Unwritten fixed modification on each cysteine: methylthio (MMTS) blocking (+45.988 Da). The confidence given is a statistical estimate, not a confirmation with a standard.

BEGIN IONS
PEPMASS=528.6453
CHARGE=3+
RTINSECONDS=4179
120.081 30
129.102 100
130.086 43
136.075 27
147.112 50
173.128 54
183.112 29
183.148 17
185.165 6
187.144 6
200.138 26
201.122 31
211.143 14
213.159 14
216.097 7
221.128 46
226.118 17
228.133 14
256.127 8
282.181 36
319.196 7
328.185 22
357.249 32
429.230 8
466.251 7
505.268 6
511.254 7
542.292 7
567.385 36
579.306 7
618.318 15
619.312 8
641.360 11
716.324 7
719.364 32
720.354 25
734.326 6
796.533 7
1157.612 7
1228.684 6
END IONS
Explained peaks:
147.112  y1 +K
357.249  y3 +PI
567.385  y5 +PL
796.533  y7 +TK
1228.684  y11
542.292  b5
641.360  b6 +V
129.102  y1-H2O
130.086  y1-NH3
226.118  b2-NH3
ID: KNIADVM(ox)TKPLPIK
Chance of being right: 99%
Modified residues: oxidation on M7
Formula: C71H126N18O20S
Calculated monoisotopic mass: 1582.9116 Da
Precursor mass error: +1.5 ppm
Matched intensity: 37%
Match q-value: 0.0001
Observed mass: 1582.914 Da
Residues whose order the peaks leave open: K1-I3, A4-D5, T8-K9, P10-L11, P12-I13

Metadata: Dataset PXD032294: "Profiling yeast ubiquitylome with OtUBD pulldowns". In terms of species, the sample is from Saccharomyces cerevisiae. Recorded for this sample: material: whole cell lysate, affinity pulldown eluate; medium: YPD; time: mid-exponential phase. Proteins were digested with trypsin. Instrument for these spectra: Q Exactive.